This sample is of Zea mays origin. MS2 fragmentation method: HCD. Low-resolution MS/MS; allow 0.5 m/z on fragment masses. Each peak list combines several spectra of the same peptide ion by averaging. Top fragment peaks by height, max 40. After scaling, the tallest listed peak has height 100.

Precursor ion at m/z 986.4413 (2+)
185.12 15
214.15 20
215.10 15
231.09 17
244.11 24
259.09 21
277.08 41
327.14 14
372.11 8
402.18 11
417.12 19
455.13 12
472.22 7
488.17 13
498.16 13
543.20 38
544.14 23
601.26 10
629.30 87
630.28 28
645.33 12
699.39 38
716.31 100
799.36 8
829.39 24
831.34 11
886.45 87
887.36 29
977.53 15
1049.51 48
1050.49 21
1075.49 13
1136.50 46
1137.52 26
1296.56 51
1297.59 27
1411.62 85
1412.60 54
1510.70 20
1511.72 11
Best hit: EFANVDC[Carbamidomethyl]SYGLSPEDLR
Estimated probability: 99%
Modifications: carbamidomethylation on C7
Share of listed intensity explained: 74%
Bonds covered: 10 of 16
What each peak is:
- y5, 629.30
- y6, 716.31
- y7, 829.39
- y8, 886.45
- y9, 1049.51
- y10, 1136.50
- y11, 1296.56
- y12, 1411.62
- y13, 1510.70
- b2, 277.08
- b2-18, 259.09
- b5-18, 543.20
- parent-18(2+), 977.53
- y5 iso1, 630.28
- y8 iso1, 887.36
- y9 iso1, 1050.49
- y10 iso1, 1137.52
- y11 iso1, 1297.59
- y12 iso1, 1412.60
- y13 iso1, 1511.72